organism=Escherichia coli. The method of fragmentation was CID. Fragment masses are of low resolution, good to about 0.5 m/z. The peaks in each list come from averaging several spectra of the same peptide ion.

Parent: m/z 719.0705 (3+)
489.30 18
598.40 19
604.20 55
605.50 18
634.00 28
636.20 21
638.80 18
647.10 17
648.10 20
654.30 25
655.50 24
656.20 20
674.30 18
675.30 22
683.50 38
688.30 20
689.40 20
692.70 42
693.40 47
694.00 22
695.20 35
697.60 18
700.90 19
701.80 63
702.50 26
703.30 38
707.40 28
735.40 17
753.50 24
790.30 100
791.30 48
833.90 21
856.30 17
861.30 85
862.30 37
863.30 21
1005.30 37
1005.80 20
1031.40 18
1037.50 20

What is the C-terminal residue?
Lysine, symbol K.

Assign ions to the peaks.
mz,ion
489.30,y4
604.20,y5
703.30,y6
790.30,y7
861.30,y8
1031.40,y10
701.80,y14^2
654.30,b6
753.50,b7
1037.50,b10
648.10,b13^2
683.50,b14^2
833.90,b17^2
1005.30,b20^2
735.40,b7-H2O
638.80,b13-H2O^2
674.30,b14-H2O^2
791.30,y7 isotope
862.30,y8 isotope

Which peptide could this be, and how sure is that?
EKILVAVGNISGIASVDDQVK
Conf.: 99%
Competing matches: n/a

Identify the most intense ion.
What appears at m/z 790.30 is y7, namely the last 7 residues (SVDDQVK), charge 1+.

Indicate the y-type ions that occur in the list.
y4, y5, y6, y7, y8, y10 and y14.